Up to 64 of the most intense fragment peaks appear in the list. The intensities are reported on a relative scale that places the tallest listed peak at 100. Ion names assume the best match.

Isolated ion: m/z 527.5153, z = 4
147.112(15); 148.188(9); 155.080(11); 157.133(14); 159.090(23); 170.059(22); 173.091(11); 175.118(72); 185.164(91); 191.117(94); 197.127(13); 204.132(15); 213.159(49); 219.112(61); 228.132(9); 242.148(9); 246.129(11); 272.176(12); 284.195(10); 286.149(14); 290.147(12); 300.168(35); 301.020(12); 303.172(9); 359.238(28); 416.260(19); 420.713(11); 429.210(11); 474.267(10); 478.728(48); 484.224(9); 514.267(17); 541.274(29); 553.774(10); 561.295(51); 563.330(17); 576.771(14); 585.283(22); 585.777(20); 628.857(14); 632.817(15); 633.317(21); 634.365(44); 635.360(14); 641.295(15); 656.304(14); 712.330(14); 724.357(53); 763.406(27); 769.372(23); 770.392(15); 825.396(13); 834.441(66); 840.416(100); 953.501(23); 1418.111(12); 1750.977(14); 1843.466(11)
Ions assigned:
y1 +R 175.118
y3 +LA 359.238
y4 +D 474.267
y5 +S 561.295
y6 +Y 724.357
y7 +T 825.396
b5 641.295
b8++ +LSD 478.728
b10++ +VN 585.283
b10-NH3++ 576.771
b11-H2O++ 632.817
b11-NH3++ 633.317
Peptide: KM[Oxidation]IDHLSDVNLTYSDLAR
Probability correct: 90%
Modifications: oxidation on M2
Elemental formula: C90H147N25O31S
Cleavages seen: 9 of 17
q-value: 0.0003
Taxon: Nitrospira moscoviensis
Measured neutral mass: 2106.032 Da
Order not fixed by the main ion series: K1-H5, L6-D8, V9-N10, L16-A17

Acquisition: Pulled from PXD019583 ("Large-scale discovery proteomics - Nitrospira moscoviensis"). Taxon: Nitrospira moscoviensis. The sample: run type: fraction series; strain: M-1; genome: NZ_CP011801.1; material: cells; medium: NOB mineral salts medium with nitrite; setting: membrane bioreactor, steady state; extract: soluble protein fraction, high pH reversed-phase fractionated; fraction: high pH fraction 5. The protein sample was treated with trypsin for digestion. Measured on Q Exactive.